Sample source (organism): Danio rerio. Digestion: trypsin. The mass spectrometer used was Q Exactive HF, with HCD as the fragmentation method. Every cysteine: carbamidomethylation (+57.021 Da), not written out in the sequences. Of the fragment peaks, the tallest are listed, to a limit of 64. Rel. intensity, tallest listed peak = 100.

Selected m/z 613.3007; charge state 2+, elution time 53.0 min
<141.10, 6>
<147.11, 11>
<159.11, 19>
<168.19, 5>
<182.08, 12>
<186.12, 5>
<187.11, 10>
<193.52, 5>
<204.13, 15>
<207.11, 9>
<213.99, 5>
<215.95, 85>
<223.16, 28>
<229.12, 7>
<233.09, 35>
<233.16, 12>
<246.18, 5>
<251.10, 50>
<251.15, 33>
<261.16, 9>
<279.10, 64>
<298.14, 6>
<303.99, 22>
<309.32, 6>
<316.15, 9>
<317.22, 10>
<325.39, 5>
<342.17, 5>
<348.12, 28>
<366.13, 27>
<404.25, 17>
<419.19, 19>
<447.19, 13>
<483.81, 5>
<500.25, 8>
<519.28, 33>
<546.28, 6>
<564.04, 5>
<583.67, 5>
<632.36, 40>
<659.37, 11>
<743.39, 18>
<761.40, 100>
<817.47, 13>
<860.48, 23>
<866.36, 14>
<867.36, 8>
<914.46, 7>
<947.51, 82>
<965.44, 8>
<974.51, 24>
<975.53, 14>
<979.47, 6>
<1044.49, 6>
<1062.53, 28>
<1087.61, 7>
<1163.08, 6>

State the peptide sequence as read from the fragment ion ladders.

The precursor, m/z 613.3007 with charge state 2+, has neutral mass 1224.587 Da.

y series | from C-terminus | start H2O + H+ (19.018):
y1 147.11: +128.09 = K
y2 204.13: +57.02 = G
y3 317.22: +113.09 = L/I
y4 404.25: +87.03 = S
y5 519.28: +115.03 = D
y6 632.36: +113.08 = L/I
y7 761.40: +129.04 = E
y8 860.48: +99.08 = V
y9 947.51: +87.03 = S
y10 1062.53: +115.02 = D
The last y ion falls 163.06 short of MH+, which corresponds to Y

b ions: N-terminus first, starting mass one proton (1.007):
b2 279.10: +278.09 = possibly D + Y, or F + M, or M + M(+15.99) (order not shown)
b3 366.13: +87.03 = S

With a calculated mass of 1224.587 Da, YDSVEIDSLGK is the matched peptide. Telling L from I takes more than these masses.

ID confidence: high
Ion assignments:
147.11	y1
204.13	y2
317.22	y3
404.25	y4
519.28	y5
632.36	y6
761.40	y7
860.48	y8
947.51	y9
1062.53	y10
279.10	b2
366.13	b3
186.12	y2-H2O
187.11	y2-NH3
743.39	y7-H2O
348.12	b3-H2O
447.19	b4-H2O
251.10	a2
229.12	internal-VE
298.14	internal-SVE-H2O
316.15	internal-SVE